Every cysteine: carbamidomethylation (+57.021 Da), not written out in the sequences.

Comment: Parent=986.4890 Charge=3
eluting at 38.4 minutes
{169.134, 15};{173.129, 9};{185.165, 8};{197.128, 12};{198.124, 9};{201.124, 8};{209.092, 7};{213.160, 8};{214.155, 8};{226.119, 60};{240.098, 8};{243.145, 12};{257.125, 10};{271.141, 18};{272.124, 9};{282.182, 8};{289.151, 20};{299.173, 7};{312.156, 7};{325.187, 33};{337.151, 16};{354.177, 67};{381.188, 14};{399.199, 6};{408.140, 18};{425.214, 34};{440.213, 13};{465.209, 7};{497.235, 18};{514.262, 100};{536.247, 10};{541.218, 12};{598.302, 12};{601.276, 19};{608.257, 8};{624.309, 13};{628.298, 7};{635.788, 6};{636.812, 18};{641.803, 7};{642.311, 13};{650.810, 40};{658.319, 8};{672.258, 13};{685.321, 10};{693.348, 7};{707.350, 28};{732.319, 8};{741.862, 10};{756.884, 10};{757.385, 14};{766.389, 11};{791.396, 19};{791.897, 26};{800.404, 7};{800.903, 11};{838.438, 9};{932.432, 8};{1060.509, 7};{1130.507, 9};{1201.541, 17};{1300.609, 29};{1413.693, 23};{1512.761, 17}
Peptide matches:
1. SGVHCMKTTQAVIVSIYEDPVQPQQAA (high, 99%)
Modified residues: only the fixed ones
Monoisotopic mass: 2956.4423 Da
Mass error: +1.0 ppm
Share of listed intensity explained: 79%
Backbone bonds with an ion: 13 of 26
From protein: Profilin (chic, P25843)
Protein positions: 85-111
Measured neutral mass: 2956.445 Da
Order not shown by the fragments: S1-H4, K7-Q10, I16-D19, P20-V21, P23-Q24, Q25-A27
Interpreted peaks:
289.151 → y3 +QAA
514.262 → y5 +PQ
642.311 → y6 +Q
838.438 → y8 +PV
381.188 → b4
541.218 → b5 +C
672.258 → b6 +M
1130.507 → b10
1201.541 → b11 +A
601.276 → b11(2+)
1300.609 → b12 +V
650.810 → b12(2+)
1413.693 → b13 +I
707.350 → b13(2+)
1512.761 → b14 +V
756.884 → b14(2+)
800.404 → b15(2+) +S
1060.509 → b19(2+)
271.141 → y3-H2O
272.124 → y3-NH3
399.199 → y4-H2O
497.235 → y5-NH3
226.119 → b3-H2O
641.803 → b12-H2O(2+)
791.396 → b15-H2O(2+)
791.897 → b15-NH3(2+)
169.134 → int(PV-CO)
173.129 → int(SI-CO)
185.165 → int(VI-CO)
197.128 → int(PV)
201.124 → int(SI)
213.160 → int(VI)
257.125 → int(QQ)
299.173 → int(QAV)
312.156 → int(DPV)
325.187 → int(PVQ)
354.177 → int(QPQ)
408.140 → int(YED)
425.214 → int(PQQA)
440.213 → int(DPVQ)
757.385 → b14(2+) M+1
800.903 → b15(2+) M+1

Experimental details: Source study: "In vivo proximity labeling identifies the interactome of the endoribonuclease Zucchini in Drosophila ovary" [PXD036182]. The sample originates from Drosophila melanogaster. Experimental condition: material: ovary; genotype: transgenic Zucchini-TurboID; treatment: bait: Zucchini-TurboID; extract: streptavidin-enriched biotinylated peptides. Peptides were generated by digestion with trypsin. Fragment spectra were generated by HCD and measured on Orbitrap Eclipse.